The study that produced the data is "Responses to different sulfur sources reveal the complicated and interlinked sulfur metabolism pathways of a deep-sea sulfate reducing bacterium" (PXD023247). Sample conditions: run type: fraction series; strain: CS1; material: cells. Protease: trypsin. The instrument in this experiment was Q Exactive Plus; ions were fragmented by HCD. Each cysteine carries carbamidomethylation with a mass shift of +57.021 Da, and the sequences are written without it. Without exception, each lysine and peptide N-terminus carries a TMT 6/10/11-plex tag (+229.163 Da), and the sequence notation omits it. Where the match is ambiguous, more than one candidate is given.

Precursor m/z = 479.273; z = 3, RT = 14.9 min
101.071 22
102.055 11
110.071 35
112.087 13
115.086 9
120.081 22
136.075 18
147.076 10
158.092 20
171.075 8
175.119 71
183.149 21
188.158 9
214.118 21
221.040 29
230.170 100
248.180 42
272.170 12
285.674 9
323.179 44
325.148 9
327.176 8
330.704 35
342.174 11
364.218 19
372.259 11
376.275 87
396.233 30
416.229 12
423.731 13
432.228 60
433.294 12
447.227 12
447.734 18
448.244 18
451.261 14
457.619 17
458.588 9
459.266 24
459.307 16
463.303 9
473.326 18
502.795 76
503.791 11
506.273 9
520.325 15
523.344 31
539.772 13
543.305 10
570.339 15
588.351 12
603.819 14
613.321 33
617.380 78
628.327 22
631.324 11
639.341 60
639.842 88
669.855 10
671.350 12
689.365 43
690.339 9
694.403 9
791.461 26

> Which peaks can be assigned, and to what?
230.17 → intact tag
376.28 → y1
502.80 → y8++
432.23 → b2
323.18 → b4++
523.34 → y2
396.23 → y6++
791.46 → y6
120.08 → F immonium
628.33 → b4-NH3
112.09 → R-NH3 immonium
694.40 → y5

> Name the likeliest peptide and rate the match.
SDGRPGGGFK, firm, 98%

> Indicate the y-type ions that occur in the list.
y1, y2, y5, y6 and y8.

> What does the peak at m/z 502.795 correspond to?
m/z 502.795 represents y8++, namely the last 8 residues (GRPGGGFK), charge 2+.